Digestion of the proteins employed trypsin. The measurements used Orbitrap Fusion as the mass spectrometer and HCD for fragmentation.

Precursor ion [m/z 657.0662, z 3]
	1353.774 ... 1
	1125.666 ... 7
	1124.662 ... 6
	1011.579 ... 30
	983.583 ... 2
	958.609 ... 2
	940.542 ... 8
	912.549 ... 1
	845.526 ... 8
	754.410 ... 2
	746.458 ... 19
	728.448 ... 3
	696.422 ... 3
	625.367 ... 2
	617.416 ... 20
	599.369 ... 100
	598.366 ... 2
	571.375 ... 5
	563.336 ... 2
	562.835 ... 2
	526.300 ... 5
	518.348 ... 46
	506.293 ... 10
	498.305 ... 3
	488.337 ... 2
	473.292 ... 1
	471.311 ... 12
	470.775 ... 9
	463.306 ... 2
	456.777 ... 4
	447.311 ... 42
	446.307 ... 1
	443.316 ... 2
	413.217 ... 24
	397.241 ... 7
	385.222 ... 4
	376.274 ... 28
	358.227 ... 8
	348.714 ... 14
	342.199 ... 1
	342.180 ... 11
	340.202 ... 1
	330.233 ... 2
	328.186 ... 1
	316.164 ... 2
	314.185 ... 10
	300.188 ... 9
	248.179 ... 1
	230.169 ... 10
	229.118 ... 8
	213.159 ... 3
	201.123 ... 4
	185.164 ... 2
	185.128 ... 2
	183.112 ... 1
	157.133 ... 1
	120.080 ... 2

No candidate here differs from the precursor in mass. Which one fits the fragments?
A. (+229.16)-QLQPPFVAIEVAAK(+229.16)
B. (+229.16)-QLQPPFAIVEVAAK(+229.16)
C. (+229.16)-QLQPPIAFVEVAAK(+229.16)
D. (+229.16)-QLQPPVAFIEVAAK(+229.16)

Option: B; peptide: (+229.16)-QLQPPFAIVEVAAK(+229.16). Matched b and y ion counts: 10 for A, 14 for B, 11 for C and 9 for D.

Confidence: 0.99
Peaks accounted for: 599.369 (b3), 518.348 (y3), 447.311 (y2), 1011.579 (b7), 376.274 (y1), 413.217 (int. PPFA), 617.416 (y4), 746.458 (y5), 471.311 (b2), 342.180 (int. PPF), 230.169 (cleaved tag), 845.526 (y6), 940.542 (b6), 229.118 (int. VE), 358.227 (b1), 1125.666 (b8 13C), 1124.662 (b8), 571.375 (a3), 526.300 (int. PPFAI), 201.123 (int. VE-CO), 728.448 (y5-H2O), 696.422 (b4), 213.159 (int. IV), 983.583 (a7), 316.164 (int. PFA), 185.164 (int. IV-CO), 330.233 (a1), 625.367 (int. PPFAIV), 443.316 (a2), 958.609 (y7), 120.080 (Imm-F), 185.128 (int. AI), 912.549 (a6), 342.199 (int. IVE), 328.186 (int. VEV), 157.133 (int. AI-CO)